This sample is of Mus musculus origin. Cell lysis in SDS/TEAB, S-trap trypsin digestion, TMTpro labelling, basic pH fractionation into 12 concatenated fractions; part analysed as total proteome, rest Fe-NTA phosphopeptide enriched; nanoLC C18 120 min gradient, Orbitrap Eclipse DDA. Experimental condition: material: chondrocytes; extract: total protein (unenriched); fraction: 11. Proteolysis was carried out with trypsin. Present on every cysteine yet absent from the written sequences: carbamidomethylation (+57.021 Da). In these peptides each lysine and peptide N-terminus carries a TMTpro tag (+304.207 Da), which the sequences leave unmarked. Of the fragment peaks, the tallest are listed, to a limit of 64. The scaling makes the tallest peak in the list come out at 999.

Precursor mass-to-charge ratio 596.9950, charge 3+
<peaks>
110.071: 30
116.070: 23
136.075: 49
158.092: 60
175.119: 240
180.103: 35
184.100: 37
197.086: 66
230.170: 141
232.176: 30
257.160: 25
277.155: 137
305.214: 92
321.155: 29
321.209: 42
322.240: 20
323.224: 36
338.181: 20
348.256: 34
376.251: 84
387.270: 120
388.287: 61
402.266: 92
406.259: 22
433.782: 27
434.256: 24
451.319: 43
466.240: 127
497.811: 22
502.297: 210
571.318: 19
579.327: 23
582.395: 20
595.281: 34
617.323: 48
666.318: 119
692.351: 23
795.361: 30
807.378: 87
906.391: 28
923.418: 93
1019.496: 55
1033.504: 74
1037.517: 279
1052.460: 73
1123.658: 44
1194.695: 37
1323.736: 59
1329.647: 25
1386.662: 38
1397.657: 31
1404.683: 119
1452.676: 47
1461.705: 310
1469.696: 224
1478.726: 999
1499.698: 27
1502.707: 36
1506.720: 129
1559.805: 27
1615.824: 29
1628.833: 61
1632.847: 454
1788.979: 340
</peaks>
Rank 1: KEQEAEQYR (99%)
Modified residues: only the fixed ones | Chemical formula: C65[13C]14H127N17[15N]4O25 | Precursor mass error: -1.8 ppm | Explained intensity: 25% | Order taken from the database: none
Annotation: 136.075 imm Y, 158.092 y1-NH3, 175.119 y1, 305.214 cleaved tag, 321.155 y2-NH3, 338.181 y2, 433.782 b2++, 466.240 y3, 497.811 b3++, 595.281 y4, 666.318 y5, 795.361 y6, 906.391 y7-NH3, 923.418 y7, 1052.460 y8, 1123.658 b4, 1194.695 b5, 1323.736 b6, 1788.979 parent